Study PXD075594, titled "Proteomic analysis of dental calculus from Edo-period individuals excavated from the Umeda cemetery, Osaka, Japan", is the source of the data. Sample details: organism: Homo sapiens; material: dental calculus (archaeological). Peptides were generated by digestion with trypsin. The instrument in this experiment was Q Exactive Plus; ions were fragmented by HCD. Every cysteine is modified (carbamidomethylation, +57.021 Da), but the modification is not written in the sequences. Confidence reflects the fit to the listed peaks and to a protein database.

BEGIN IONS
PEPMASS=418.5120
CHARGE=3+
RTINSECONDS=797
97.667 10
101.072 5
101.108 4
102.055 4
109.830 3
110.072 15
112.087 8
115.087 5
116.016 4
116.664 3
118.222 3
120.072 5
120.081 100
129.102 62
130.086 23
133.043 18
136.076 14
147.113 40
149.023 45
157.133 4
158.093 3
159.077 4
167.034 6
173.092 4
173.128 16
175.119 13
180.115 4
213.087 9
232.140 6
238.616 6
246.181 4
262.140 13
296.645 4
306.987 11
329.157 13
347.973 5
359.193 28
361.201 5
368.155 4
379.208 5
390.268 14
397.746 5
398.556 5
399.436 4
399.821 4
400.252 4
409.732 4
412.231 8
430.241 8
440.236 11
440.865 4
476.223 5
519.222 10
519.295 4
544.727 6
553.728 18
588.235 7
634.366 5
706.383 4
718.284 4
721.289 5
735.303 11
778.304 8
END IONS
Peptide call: FGRN[Deamidated]GSDCPDK - very high, 98%
Calculated monoisotopic mass: 1252.5143 Da
Error: -0.1 ppm
Bond coverage: 8 of 10
Neutral mass: 1252.514 Da
Residues whose order the peaks leave open: G2-R3, S6-D7
Peaks accounted for: y1 = 147.113, y2 = 262.140, y3 = 359.193, y4 = 519.222, y6 = 721.289, y7 = 778.304, y10(2+) = 553.728, b3 = 361.201, b4 = 476.223, b4(2+) = 238.616, b7 = 735.303, b7(2+) = 368.155, y1-H2O = 129.102, y1-NH3 = 130.086, y10-H2O(2+) = 544.727, b7-NH3 = 718.284, internal PD = 213.087, internal GRN[Deamidated] = 329.157, Imm-K = 101.108, Imm-R-NH3 = 112.087, Imm-F = 120.081, Imm-C(cam) = 133.043